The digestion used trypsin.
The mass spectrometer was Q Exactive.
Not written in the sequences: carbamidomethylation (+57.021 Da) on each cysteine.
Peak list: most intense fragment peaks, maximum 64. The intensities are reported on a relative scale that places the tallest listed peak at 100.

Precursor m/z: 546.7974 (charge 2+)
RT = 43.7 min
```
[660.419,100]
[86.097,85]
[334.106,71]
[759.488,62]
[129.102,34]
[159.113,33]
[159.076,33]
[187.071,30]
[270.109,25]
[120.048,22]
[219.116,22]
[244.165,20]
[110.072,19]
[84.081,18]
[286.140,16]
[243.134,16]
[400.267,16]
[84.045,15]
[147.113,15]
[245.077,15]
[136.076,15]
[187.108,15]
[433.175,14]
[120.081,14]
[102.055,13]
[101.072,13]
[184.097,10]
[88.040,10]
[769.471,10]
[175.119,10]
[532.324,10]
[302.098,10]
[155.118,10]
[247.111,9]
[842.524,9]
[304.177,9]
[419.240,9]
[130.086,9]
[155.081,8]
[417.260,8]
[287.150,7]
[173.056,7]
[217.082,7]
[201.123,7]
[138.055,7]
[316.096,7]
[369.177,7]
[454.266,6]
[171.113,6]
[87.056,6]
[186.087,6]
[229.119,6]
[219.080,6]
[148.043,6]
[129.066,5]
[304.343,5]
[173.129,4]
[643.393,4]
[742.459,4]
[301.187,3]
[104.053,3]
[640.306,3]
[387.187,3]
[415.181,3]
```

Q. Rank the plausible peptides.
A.
1. DAM(ox)VIFRPK	firm

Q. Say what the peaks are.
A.
immonium K-NH3 84.081
immonium L/I 86.097
a1 88.040
immonium M 104.053
immonium F 120.081
y1-H2O 129.102
y1-NH3 130.086
y1 147.113
a2 159.076
b2 187.071
internal-AM(ox) 219.080
internal-M(ox)V-CO 219.116
y2 244.165
internal-M(ox)V 247.111
b3-CH4SO 270.109
internal-FR 304.177
b3-H2O 316.096
b3 334.106
b4-CH4SO 369.177
y3 400.267
internal-IFR 417.260
b4 433.175
y5-NH3 643.393
y5 660.419
y6-NH3 742.459
y6 759.488
y7-CH4SO 842.524

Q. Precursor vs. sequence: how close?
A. Theoretical m/z 546.7972; mass error +0.5 ppm.